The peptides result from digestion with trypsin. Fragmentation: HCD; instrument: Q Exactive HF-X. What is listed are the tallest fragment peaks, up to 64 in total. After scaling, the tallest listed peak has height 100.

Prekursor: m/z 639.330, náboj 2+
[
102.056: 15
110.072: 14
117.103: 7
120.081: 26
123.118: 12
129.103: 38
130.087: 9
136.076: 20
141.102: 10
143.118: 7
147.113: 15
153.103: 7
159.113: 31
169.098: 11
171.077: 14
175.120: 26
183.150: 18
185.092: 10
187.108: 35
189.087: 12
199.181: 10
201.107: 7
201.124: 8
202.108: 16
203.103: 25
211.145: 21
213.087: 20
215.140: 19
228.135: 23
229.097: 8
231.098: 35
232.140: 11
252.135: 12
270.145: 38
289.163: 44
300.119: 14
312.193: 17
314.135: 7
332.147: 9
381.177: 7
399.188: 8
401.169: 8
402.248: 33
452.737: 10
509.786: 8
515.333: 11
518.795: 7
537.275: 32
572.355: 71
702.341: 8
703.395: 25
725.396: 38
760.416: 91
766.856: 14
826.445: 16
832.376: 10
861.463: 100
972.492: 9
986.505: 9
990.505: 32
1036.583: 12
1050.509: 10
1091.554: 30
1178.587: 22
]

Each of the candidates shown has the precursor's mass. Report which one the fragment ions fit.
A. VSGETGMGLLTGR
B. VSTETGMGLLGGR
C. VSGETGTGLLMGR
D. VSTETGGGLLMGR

Best fit: B
For the b and y ions, the match counts are 6 for A, 13 for B, 5 for C and 9 for D.

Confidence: very strong, 99%
Fragment annotation: E immonium at 102.056, a2 at 159.113, b2-H2O at 169.098, int(ST-H2O) at 171.077, y1 at 175.120, b2 at 187.108, int(ST) at 189.087, int(TE-CO) at 203.103, int(TE-H2O) at 213.087, int(LGG) at 228.135, int(TE) at 231.098, y2 at 232.140, b3-H2O at 270.145, y3 at 289.163, int(TET-H2O) at 314.135, int(TET) at 332.147, b4-H2O at 399.188, y4 at 402.248, y5 at 515.333, y11-H2O^2 at 537.275, y6 at 572.355, y7 at 703.395, y8 at 760.416, y9 at 861.463, y10-H2O at 972.492, y10 at 990.505, y11 at 1091.554, y12 at 1178.587